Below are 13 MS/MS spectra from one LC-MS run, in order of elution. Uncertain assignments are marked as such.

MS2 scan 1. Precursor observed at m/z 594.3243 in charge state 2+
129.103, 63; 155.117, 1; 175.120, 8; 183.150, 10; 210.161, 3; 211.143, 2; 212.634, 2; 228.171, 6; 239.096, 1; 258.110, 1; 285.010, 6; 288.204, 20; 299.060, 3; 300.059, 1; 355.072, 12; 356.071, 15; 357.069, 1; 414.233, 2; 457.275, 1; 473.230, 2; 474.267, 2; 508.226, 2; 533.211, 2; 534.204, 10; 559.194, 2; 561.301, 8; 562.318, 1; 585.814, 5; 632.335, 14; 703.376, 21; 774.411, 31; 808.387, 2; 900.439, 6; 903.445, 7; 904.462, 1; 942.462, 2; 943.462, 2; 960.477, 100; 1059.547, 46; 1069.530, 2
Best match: KVGEAAASGELR
Confidence: 99%
Peak identities:
m/z 960.477: y10
m/z 1059.547: y11
m/z 774.411: y8
m/z 703.376: y7
m/z 288.204: y2
m/z 632.335: y6
m/z 175.120: y1
m/z 561.301: y5
m/z 903.445: y9
m/z 228.171: b2
m/z 900.439: b10
m/z 585.814: prec-NH3^2+
m/z 210.161: b2-H2O
m/z 943.462: y10-NH3
m/z 942.462: y10-H2O
m/z 474.267: y4
m/z 414.233: b4
m/z 211.143: b2-NH3
m/z 258.110: int. GEA

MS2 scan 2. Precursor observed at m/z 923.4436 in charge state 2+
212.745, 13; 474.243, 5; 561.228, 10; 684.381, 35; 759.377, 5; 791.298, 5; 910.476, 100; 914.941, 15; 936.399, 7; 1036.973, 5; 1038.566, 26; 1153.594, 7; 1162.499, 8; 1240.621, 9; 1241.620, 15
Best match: VGGDNYSDKPEPLGGGGAR
Confidence: 90%
Peak identities:
m/z 910.476: y10
m/z 684.381: y8
m/z 1038.566: y11
m/z 914.941: prec-NH3^2+
m/z 1240.621: y13
m/z 1162.499: b11
m/z 936.399: b9
m/z 1153.594: y12
m/z 474.243: y6
m/z 759.377: y15^2+
m/z 791.298: b8-NH3

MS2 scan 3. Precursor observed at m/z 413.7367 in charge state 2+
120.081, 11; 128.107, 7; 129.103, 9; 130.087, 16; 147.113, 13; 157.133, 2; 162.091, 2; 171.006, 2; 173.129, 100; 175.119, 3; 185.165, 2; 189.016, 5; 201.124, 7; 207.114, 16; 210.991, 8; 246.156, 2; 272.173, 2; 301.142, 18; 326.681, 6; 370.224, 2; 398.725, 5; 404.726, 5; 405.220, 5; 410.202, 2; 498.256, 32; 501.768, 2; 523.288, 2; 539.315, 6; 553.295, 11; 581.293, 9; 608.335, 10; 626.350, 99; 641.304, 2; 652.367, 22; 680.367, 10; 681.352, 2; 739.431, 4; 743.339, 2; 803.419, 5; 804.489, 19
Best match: SLKTEVK with a sodium ion in place of a proton (+21.982 Da); the site is not settled
Confidence: 90%
Peak identities:
m/z 173.129: a2
m/z 626.350: y5
m/z 498.256: y4
m/z 652.367: a6
m/z 130.087: y1-NH3
m/z 147.113: y1
m/z 553.295: a5
m/z 608.335: y5-H2O
m/z 680.367: b6
m/z 581.293: b5
m/z 129.103: y1-H2O
m/z 201.124: b2
m/z 404.726: prec-H2O^2+
m/z 405.220: prec-NH3^2+
m/z 739.431: y6
m/z 370.224: y6^2+

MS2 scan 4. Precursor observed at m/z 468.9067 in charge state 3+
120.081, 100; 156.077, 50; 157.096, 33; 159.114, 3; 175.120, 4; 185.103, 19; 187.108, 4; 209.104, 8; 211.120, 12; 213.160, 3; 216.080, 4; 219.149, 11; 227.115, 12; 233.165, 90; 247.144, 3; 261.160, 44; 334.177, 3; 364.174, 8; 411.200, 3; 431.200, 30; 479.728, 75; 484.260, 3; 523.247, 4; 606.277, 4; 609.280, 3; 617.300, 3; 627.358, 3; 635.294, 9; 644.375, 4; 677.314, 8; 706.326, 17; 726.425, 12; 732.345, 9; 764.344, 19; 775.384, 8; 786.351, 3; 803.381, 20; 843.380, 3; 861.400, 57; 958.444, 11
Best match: LFVSPPSANQHAH
Confidence: 99%
Peak identities:
m/z 120.081: immonium F
m/z 233.165: a2
m/z 479.728: y9^2+
m/z 861.400: y8
m/z 156.077: y1
m/z 261.160: b2
m/z 431.200: y8^2+
m/z 764.344: y7
m/z 227.115: y2
m/z 219.149: int. FV-CO
m/z 958.444: y9
m/z 635.294: int. PSANQH
m/z 209.104: y2-H2O
m/z 677.314: y6
m/z 364.174: y3
m/z 523.247: y10^2+
m/z 606.277: y5
m/z 187.108: int. VS
m/z 843.380: y8-H2O
m/z 159.114: int. VS-CO
m/z 247.144: int. FV
m/z 334.177: int. FVS

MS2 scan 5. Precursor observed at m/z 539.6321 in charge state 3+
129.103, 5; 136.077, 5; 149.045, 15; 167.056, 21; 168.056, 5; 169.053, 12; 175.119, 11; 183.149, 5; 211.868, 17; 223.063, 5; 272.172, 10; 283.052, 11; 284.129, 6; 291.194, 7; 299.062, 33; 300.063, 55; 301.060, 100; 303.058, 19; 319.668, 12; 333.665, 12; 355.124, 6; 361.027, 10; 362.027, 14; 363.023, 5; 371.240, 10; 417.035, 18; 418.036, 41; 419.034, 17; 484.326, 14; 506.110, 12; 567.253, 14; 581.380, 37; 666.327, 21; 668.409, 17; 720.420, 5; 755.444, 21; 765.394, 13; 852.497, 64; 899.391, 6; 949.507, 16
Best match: KN[Deamidated]GHEVVPSSPLVPR
Confidence: 95%
Peak identities:
m/z 852.497: y8
m/z 581.380: y5
m/z 755.444: y7
m/z 666.327: b6
m/z 668.409: y6
m/z 567.253: b5
m/z 484.326: y4
m/z 765.394: b7
m/z 333.665: b6^2+
m/z 175.119: y1
m/z 371.240: y3
m/z 272.172: y2
m/z 291.194: y5^2+
m/z 284.129: b5^2+

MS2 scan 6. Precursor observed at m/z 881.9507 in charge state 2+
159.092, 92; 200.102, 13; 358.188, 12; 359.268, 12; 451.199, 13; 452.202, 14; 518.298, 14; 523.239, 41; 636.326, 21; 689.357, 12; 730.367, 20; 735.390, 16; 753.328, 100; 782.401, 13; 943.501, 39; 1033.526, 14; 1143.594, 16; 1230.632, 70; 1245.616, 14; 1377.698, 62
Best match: GAAWFSSIGRPN[Deamidated]NVGTK
Confidence: 90%
Peak identities:
m/z 159.092: immonium W
m/z 1230.632: y12
m/z 1377.698: y13
m/z 943.501: y9
m/z 730.367: y7
m/z 1143.594: y11
m/z 518.298: y5
m/z 1033.526: b10
m/z 1245.616: b12
m/z 200.102: b3
m/z 782.401: y14^2+
m/z 689.357: y13^2+

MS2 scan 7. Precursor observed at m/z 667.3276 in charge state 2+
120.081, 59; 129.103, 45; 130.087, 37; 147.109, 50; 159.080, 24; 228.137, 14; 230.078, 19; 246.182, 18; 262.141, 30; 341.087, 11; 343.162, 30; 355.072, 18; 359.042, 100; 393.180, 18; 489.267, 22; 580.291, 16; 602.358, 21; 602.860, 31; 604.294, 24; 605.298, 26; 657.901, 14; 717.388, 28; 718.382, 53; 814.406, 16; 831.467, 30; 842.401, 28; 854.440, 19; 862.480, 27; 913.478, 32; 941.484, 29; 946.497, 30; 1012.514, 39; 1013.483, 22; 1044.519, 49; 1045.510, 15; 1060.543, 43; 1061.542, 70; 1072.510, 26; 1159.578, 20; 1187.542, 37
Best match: unassigned

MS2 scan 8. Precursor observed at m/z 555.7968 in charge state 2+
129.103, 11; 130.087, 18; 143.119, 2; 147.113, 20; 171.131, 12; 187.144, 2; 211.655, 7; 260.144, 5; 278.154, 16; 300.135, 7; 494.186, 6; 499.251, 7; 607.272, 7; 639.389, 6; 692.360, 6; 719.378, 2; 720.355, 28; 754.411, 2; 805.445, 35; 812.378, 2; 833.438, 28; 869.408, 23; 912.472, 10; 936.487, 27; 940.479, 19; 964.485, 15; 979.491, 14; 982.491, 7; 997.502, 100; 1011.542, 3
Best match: IGGEDLLIMK with a sodium ion in place of a proton (+21.982 Da); the site is not settled
Confidence: 90%
Peak identities:
m/z 997.502: y9
m/z 805.445: a8
m/z 720.355: b7
m/z 833.438: b8
m/z 936.487: a9
m/z 147.113: y1
m/z 940.479: y8
m/z 130.087: y1-NH3
m/z 278.154: y2
m/z 964.485: b9
m/z 979.491: y9-H2O
m/z 129.103: y1-H2O
m/z 499.251: y9^2+
m/z 607.272: b6
m/z 692.360: a7
m/z 494.186: b5
m/z 260.144: y2-H2O
m/z 143.119: a2
m/z 754.411: y6

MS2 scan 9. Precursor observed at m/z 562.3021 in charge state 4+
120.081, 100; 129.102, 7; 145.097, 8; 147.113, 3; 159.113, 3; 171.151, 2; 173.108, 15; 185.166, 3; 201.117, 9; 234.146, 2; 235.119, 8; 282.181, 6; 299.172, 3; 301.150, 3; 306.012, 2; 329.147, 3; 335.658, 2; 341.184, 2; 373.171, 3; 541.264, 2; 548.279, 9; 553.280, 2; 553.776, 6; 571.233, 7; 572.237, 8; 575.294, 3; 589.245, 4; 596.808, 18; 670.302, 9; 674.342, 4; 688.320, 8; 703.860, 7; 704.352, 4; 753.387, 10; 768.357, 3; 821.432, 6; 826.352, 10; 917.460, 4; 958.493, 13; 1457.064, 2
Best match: LSVIGN[Deamidated]GVVVDPHHFVAEVEK
Confidence: 90%
Peak identities:
m/z 120.081: immonium F
m/z 596.808: y10^2+
m/z 958.493: y8
m/z 753.387: y13^2+
m/z 548.279: y9^2+
m/z 235.119: int. PH
m/z 129.102: y1-H2O
m/z 703.860: y12^2+
m/z 821.432: y7
m/z 282.181: b3-H2O
m/z 917.460: y17^2+
m/z 575.294: y5
m/z 147.113: y1

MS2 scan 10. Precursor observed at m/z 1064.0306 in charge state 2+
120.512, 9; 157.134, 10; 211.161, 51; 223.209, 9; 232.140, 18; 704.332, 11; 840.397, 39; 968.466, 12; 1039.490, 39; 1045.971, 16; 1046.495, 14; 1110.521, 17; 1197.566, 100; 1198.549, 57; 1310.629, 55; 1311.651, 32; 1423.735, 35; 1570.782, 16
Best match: AIEN[Deamidated]GAFLISAAQGGLHEDGR
Confidence: 90%
Peak identities:
m/z 1197.566: y12
m/z 1310.629: y13
m/z 1039.490: y10
m/z 840.397: y8
m/z 1423.735: y14
m/z 232.140: y2
m/z 1110.521: y11
m/z 1570.782: y15
m/z 968.466: y9
m/z 704.332: b7
m/z 157.134: a2

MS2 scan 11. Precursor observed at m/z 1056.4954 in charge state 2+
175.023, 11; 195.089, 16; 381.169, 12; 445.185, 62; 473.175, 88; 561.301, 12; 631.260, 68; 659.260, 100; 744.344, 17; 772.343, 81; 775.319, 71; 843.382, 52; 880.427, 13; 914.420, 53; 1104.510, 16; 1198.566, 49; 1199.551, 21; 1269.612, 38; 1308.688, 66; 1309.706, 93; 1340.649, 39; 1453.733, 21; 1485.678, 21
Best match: YDGHWIAAPVNIHSTNWM
Confidence: 90%
Peak identities:
m/z 659.260: b5
m/z 473.175: b4
m/z 772.343: b6
m/z 775.319: y6
m/z 631.260: a5
m/z 445.185: a4
m/z 914.420: b8
m/z 843.382: b7
m/z 1198.566: y10
m/z 1340.649: y12
m/z 1269.612: y11
m/z 1453.733: y13
m/z 195.089: int. GH
m/z 381.169: int. GHW

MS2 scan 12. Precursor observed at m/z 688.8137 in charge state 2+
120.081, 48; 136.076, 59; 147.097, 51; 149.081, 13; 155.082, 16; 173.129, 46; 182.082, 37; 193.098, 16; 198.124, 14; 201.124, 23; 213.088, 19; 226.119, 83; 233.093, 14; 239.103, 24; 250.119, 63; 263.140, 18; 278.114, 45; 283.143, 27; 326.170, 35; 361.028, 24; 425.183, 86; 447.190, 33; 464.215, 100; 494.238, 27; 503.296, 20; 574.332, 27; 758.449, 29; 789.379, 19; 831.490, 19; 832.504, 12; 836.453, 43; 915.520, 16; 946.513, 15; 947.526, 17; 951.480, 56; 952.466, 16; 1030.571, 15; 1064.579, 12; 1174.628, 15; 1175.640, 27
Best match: NYFYPDLPQGY
Confidence: 99%
Peak identities:
m/z 464.215: y4
m/z 425.183: b3
m/z 226.119: int. PQ
m/z 250.119: a2
m/z 136.076: immonium Y
m/z 120.081: immonium F
m/z 278.114: b2
m/z 182.082: y1
m/z 326.170: int. PDL
m/z 447.190: y4-NH3
m/z 283.143: int. PQG
m/z 239.103: y2
m/z 789.379: y7
m/z 213.088: int. PD
m/z 198.124: int. PQ-CO

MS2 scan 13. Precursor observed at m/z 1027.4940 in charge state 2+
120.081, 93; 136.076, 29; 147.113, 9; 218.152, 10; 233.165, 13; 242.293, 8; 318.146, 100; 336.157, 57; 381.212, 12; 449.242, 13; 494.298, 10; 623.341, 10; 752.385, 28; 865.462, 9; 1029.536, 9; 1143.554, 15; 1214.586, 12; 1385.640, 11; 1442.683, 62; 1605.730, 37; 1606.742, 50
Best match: TSFLYGGNADYIEELYAK
Confidence: 99%
Peak identities:
m/z 318.146: b3-H2O
m/z 120.081: immonium F
m/z 1442.683: y13
m/z 336.157: b3
m/z 1606.742: y14 isotope
m/z 1605.730: y14
m/z 136.076: immonium Y
m/z 752.385: y6
m/z 1143.554: y9
m/z 449.242: b4
m/z 381.212: y3
m/z 1214.586: y10
m/z 1385.640: y12
m/z 623.341: y5
m/z 494.298: y4
m/z 218.152: y2
m/z 865.462: y7
m/z 147.113: y1

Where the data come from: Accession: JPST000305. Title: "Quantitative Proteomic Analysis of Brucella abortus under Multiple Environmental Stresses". Species of origin: Brucella abortus. Brucella abortus was exposed for 3 h to seven single stresses (serum, nutrient starvation, acid/heat/salt/osmotic, peroxide/nitric oxide, oxygen deficiency, iron limitation, polymyxin B) and a combined multi-stress, then compared with a control grown in tryptic soy broth. Label-free proteomics quantified the proteome changes, with two biological and two technical replicates per condition. The protein sample was treated with trypsin for digestion. Note that the instrument was Q Exactive.